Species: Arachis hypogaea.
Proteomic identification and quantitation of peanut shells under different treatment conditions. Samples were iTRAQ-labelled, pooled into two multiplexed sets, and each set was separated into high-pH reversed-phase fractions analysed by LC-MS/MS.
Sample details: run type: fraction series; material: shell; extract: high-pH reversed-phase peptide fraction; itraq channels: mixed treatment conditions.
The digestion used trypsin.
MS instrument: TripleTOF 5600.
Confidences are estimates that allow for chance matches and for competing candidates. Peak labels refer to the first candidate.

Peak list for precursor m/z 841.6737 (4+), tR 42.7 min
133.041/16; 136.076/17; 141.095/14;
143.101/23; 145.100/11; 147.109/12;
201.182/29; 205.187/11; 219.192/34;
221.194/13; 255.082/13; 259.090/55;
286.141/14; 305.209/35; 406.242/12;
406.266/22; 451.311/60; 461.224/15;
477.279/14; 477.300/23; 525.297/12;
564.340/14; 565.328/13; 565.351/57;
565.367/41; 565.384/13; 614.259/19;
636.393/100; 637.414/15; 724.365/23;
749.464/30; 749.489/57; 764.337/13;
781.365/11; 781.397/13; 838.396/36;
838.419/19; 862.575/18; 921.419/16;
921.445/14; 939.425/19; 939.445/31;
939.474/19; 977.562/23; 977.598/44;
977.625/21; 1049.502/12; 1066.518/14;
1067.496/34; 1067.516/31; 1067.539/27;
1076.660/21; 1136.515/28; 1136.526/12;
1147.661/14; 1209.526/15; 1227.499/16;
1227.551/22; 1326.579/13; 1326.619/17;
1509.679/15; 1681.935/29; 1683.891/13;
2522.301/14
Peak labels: 286.141 (AVD internal) | 406.266 (b1+) | 451.311 (y1+) | 477.300 (b2+) | 564.340 (b3+) | 565.351 (y8-H2O++) | 565.367 (y2+) | 636.393 (y3+) | 724.365 (b4+) | 749.489 (y4+) | 781.397 (b5+) | 838.396 (b6+) | 862.575 (y5+) | 921.445 (b7-H2O+) | 939.445 (b7+) | 977.598 (y6+) | 1049.502 (b8-H2O+) | 1067.516 (b8+) | 1076.660 (y7+) | 1209.526 (b9-H2O+) | 1227.551 (b9+) | 1326.619 (b10+) | 1509.679 (b12-H2O+)
Proposed peptide: [iTRAQ8plex]-TASC[Carbamidomethyl]GGTQC[Carbamidomethyl]VNSFGDEQLAVDLLANK[iTRAQ8plex]
ID confidence: 0.99
Competing matches: none found
Modifications: an iTRAQ 8-plex tag on the N-terminus, carbamidomethylation on C4, carbamidomethylation on C9 and an iTRAQ 8-plex tag on K26; Chemical formula: C127[13C]14H231N39[15N]2O49S2; Monoisotopic mass: 3362.6696 Da; Error: -1.2 ppm; Bond coverage: 17 of 25; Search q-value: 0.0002; Residues the ladder does not order: N11-A19